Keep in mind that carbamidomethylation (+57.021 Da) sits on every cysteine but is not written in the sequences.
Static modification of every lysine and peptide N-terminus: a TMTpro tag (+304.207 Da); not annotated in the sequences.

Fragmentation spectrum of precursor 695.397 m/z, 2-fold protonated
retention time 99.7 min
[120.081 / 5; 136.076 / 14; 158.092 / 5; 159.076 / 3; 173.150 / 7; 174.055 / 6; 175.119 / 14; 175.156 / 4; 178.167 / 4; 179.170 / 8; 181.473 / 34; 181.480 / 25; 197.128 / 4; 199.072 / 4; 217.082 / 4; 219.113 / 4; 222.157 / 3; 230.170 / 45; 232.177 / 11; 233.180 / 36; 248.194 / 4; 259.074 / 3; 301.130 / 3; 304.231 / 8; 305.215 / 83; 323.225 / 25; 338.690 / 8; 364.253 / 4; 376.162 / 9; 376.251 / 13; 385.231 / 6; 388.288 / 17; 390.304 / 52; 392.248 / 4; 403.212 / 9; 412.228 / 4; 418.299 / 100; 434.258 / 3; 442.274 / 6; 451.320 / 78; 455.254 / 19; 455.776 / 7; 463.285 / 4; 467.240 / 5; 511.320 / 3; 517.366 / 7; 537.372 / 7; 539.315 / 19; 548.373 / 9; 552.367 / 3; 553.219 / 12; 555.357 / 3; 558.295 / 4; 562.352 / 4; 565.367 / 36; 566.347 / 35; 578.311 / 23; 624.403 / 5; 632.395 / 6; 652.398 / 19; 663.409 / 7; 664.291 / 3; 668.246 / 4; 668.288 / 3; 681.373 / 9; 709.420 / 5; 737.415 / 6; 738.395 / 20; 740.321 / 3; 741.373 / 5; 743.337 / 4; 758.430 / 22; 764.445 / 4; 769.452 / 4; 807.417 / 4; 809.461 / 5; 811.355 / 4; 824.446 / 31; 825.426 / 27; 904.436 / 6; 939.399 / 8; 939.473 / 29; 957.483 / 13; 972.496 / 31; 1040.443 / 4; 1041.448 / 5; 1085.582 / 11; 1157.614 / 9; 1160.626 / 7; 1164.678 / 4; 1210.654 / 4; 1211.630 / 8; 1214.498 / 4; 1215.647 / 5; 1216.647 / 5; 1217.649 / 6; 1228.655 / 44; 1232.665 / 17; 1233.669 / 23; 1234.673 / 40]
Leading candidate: LFSGDDK, 99%
Modified residues: only the fixed ones
Theoretical neutral mass: 1388.7797 Da
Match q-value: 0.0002
Neutral mass: 1388.779 Da
Order not fixed by the main ion series: none
Fragment matches: 451.320 y1, 566.347 y2, 681.373 y3, 738.395 y4, 825.426 y5, 972.496 y6, 418.299 b1, 565.367 b2, 652.398 b3, 709.420 b4, 824.446 b5, 939.473 b6, 807.417 y5-H2O, 390.304 a1, 537.372 a2, 624.403 a3, 120.081 immonium F, 305.215 intact tag

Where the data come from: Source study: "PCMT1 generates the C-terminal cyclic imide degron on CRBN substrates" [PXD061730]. The study covers Homo sapiens and Mus musculus. Sample details: run type: fraction series; material: hippocampus; tmt channels: wild type and Crbn knockout mice (4 each); fraction: 10. Proteins were proteolysed with trypsin. For these measurements the instrument was Orbitrap Eclipse and fragmentation was done by HCD.